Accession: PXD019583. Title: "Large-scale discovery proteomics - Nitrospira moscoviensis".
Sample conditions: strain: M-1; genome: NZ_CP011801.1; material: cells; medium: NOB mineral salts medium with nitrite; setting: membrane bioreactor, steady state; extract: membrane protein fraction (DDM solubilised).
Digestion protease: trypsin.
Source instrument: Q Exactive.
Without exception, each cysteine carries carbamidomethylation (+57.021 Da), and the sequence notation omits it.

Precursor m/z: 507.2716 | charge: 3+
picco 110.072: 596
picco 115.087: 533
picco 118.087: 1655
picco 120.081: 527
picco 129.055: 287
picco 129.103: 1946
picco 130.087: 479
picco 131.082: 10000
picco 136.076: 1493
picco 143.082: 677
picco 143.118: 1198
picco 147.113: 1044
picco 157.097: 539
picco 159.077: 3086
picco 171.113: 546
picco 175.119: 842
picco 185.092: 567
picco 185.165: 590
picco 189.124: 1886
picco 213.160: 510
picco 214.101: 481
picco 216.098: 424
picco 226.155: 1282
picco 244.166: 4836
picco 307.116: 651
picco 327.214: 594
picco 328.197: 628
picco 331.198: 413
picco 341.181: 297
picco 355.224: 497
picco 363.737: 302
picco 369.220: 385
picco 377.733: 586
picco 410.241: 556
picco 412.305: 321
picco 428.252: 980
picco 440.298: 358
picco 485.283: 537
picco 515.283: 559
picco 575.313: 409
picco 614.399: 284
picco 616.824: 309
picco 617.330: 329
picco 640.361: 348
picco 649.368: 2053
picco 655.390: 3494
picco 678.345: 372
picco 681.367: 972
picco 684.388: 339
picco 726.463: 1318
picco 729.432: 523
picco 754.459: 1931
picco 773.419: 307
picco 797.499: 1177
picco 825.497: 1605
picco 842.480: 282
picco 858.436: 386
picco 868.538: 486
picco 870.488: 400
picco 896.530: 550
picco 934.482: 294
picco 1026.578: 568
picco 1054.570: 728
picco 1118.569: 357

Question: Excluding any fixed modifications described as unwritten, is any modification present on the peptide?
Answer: Yes, namely oxidation on M8.

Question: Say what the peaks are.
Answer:
y1-H2O 129.10
y1-NH3 130.09
a2 131.08
imm(Y) 136.08
GI-CO internal 143.12
y1 147.11
y3-H2O(2+) 157.10
b2 159.08
GI internal 171.11
SP internal 185.09
b3 216.10
y2-H2O 226.16
y2 244.17
GIR internal 327.21
y3 331.20
y4-H2O 410.24
y4 428.25
GIRI internal 440.30
b5 485.28
y5 515.28
y12-CH4SO(2+) 649.37
y6 678.35
y12(2+) 681.37
y8-CH4SO 858.44

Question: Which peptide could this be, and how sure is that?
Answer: SAGIRIPM[Oxidation]YSPSPK
Conf.: firm, 99%
Other contenders: none found

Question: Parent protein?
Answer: Glutamine synthetase (glnA, A0A0K2G9R8), residues 339 to 352.